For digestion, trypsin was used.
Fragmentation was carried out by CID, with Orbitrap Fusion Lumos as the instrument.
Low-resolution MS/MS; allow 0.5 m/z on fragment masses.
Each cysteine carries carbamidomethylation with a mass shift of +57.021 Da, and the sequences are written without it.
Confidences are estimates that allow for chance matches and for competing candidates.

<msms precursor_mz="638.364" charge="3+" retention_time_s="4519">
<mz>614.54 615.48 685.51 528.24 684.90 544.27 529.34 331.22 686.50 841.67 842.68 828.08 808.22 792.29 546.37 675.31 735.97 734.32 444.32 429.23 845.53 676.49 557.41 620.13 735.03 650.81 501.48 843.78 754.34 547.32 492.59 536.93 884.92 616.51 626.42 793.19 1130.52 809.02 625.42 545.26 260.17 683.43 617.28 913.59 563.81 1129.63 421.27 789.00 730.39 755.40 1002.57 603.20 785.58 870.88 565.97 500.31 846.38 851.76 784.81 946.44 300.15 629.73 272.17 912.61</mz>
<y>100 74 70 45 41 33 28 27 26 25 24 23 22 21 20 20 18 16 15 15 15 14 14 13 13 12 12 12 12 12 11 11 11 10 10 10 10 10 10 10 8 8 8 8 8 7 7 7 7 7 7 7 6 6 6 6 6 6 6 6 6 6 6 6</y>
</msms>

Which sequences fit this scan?
EGIFVEPASAAGVAGLLALK, near certain

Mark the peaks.
260.17 (y2), 272.17 (a3), 300.15 (b3), 331.22 (y3), 421.27 (y9++), 429.23 (b4-H2O), 444.32 (y4), 492.59 (y11++), 501.48 (b10++), 528.24 (b11-H2O++ or b5-H2O), 536.93 (b11++), 546.37 (b5), 557.41 (y5), 614.54 (y6), 620.13 (y14++), 675.31 (b6), 684.90 (y15++), 685.51 (y7), 686.50 (y7 iso1), 734.32 (y16++), 754.34 (b7-H2O), 755.40 (b7-H2O iso1), 792.29 (b17++), 841.67 (y9), 912.61 (y10), 1129.63 (b12)

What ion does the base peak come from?
You are looking at y6 at m/z 614.54, which corresponds to the last 6 residues (GLLALK), charge 1+.